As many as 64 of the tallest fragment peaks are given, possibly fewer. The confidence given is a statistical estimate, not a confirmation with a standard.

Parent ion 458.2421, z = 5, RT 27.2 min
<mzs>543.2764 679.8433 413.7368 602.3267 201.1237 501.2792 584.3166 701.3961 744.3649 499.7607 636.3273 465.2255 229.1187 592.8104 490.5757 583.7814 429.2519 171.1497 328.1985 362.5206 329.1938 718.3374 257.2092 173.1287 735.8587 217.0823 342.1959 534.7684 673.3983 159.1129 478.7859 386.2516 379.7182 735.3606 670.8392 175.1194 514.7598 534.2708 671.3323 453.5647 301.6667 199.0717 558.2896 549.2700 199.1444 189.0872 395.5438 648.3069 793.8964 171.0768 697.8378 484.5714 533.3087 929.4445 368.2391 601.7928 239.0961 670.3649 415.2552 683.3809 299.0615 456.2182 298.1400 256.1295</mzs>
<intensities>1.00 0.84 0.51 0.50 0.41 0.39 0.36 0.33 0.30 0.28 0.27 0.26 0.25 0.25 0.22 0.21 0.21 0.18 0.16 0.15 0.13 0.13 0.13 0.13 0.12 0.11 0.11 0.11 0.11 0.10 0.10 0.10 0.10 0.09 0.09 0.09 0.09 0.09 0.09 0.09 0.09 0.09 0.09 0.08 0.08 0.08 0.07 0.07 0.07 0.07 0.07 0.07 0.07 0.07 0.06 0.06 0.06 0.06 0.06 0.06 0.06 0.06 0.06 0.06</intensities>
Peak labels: y1 = 175.1194; y7^2 = 413.7368; y9^2 = 499.7607; y10^2 = 543.2764; y10^3 = 362.5206; y11^2 = 592.8104; y11^3 = 395.5438; y12^2 = 636.3273; y13^2 = 679.8433; y13^3 = 453.5647; y14^2 = 744.3649; y15^2 = 793.8964; b3 = 386.2516; b4 = 501.2792; b5 = 602.3267; b5^2 = 301.6667; b6 = 701.3961; y10-H2O^2 = 534.2708; y10-NH3^2 = 534.7684; y13-H2O^2 = 670.8392; y13-NH3^2 = 671.3323; y14-H2O^2 = 735.3606; y14-NH3^2 = 735.8587; b3-H2O = 368.2391; b5-H2O = 584.3166; b6-H2O = 683.3809; b6-H2O^2 = 342.1959; a2 = 257.2092; a6 = 673.3983; int VV-CO = 171.1497; int TV-CO = 173.1287; int TD-CO = 189.0872; int TD-H2O = 199.0717; int VV = 199.1444; int TV = 201.1237; int TD = 217.0823; int VE = 229.1187
Sequences that fit:
* RKTDTVVESSVSGDHSGTLRR (prob. 99%)
Explained intensity: 74%
Source protein: Rho guanine nucleotide exchange factor 38 (ARHGEF38, Q9NXL2)
Taxon: Homo sapiens
Stretches of unproven order: R1-T3, G13-D14, H15-R20

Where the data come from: Sample source (organism): Homo sapiens. The peptides come from proteins digested with trypsin. Fragmentation was carried out by HCD.